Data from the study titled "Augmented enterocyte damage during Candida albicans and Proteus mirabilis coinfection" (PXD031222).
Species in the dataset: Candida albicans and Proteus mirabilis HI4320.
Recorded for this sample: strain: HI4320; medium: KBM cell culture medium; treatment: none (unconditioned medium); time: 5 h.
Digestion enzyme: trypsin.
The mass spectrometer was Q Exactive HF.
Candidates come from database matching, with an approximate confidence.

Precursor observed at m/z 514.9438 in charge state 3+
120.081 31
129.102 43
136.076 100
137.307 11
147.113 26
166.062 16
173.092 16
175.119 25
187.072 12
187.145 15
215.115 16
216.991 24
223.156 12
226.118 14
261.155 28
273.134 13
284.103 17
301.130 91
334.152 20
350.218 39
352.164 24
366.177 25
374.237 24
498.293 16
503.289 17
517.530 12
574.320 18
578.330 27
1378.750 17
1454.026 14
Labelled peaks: 129.102 (y1-H2O), 136.076 (imm(Y)), 147.113 (y1), 261.155 (y2), 350.218 (b3), 366.177 (int. HID), 374.237 (y3), 574.320 (y5), 578.330 (b5)
Suggested sequence: VIHIDIDYAELNK (prob. 99%)
Molecular formula: C70H111N17O22 | Monoisotopic mass: 1541.8090 Da | Explained intensity: 43% | Bonds covered: 6 of 12 | Protein: Acetolactate synthase (ilvG, B4F1U0) | Observed mass: 1541.810 Da | Residues whose order the peaks leave open: V1-H3, I4-D5, I6-Y8, A9-E10